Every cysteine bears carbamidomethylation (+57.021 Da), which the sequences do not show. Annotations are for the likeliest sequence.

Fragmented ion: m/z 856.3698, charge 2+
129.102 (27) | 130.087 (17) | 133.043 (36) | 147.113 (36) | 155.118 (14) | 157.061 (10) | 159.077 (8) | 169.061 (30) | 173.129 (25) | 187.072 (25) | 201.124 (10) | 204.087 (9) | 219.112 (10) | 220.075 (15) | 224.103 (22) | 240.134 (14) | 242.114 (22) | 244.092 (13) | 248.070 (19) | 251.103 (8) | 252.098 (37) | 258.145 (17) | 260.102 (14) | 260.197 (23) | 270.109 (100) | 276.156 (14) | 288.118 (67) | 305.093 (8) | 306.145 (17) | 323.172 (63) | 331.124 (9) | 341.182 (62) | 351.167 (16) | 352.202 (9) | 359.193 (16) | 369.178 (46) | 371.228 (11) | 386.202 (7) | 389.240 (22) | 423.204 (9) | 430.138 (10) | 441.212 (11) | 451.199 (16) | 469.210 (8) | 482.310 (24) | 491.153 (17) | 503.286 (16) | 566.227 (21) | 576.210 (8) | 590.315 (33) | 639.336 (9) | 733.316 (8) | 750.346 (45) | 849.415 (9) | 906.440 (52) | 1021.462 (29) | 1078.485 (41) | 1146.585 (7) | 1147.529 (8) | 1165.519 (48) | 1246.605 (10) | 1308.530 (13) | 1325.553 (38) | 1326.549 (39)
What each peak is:
- y1 +K, 147.11
- y2 +L, 260.20
- y3 +E, 389.24
- y4 +N, 503.29
- y5 +S, 590.32
- y6 +C, 750.35
- y7 +V, 849.42
- y8 +G, 906.44
- y9 +N(+0.98), 1021.46
- y10 +G, 1078.49
- y11 +S, 1165.52
- y12 +C, 1325.55
- b2 +EG, 187.07
- b3 +T, 288.12
- y1-H2O, 129.10
- y1-NH3, 130.09
- y3-H2O, 371.23
- y6-NH3, 733.32
- y12-NH3, 1308.53
- b2-H2O, 169.06
- b3-H2O, 270.11
- b4-H2O, 369.18
- a2, 159.08
- TV-CO internal, 173.13
- TV internal, 201.12
- CS-CO internal, 220.08
- GTV-H2O internal, 240.13
- NE internal, 244.09
- CS internal, 248.07
- GTV internal, 258.15
- CSG internal, 305.09
- SNE internal, 331.12
- CSNE internal, 491.15
- imm C(cam), 133.04
- y12 isotope, 1326.55
Interpretation: EGTVCSGN(+0.98)GVCSNELK (confidence 99%)
Mods: deamidation on N8
Chemical formula: C66H110N20O29S2
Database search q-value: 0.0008
Protein match: ADAM metallopeptidase domain 22 (ADAM22, A0ABI7WNS1)
Location: 684-699
Organism: Felis catus
Precursor neutral mass: 1710.725 Da
Residues whose order the peaks leave open: E1-G2

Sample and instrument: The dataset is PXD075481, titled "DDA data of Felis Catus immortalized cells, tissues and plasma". Sampled organism(s): Felis catus. Recorded for this sample: material: brain tissue; health: healthy. Digestion: trypsin. These are HCD spectra acquired on Q Exactive HF.